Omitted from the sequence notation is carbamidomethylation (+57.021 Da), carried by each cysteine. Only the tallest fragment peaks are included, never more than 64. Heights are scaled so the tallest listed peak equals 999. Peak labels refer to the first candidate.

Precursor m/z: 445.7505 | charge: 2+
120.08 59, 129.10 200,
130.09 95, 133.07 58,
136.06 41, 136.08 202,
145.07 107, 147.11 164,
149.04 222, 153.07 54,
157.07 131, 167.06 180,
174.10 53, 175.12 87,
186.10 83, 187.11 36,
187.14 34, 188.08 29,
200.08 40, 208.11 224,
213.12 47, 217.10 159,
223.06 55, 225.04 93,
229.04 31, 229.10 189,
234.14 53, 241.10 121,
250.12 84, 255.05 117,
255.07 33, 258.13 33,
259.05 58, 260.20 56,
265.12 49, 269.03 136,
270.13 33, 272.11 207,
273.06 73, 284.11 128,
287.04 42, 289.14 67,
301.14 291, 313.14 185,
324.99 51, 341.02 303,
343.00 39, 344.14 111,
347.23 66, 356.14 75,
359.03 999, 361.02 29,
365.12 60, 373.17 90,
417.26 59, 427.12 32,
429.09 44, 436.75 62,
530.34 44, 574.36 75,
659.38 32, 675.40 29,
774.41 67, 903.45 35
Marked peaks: y1-H2O (129.10); y1-NH3 (130.09); y1 (147.11); y2 (260.20); y3 (347.23); precursor-H2O²⁺ (436.75); y6 (574.36); y7 (675.40)
Leading candidate: QSTGAVSLK (fairly confident, 90%)
Modifications: none
Calculated monoisotopic mass: 889.4869 Da
Matched intensity: 11%
Backbone bonds with an ion: 5 of 8
Observed mass: 889.486 Da
Residues the ladder does not order: Q1-S2, G4-V6

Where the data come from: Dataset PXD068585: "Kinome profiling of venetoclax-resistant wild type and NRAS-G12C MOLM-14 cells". Sample source (organism): Homo sapiens. Sample details: strain: MOLM-14; material: cells; genotype: NRAS G12C; extract: multiplexed kinase inhibitor bead enrichment. Protease for the digest: trypsin. Instrument = Q Exactive HF; fragmentation = HCD.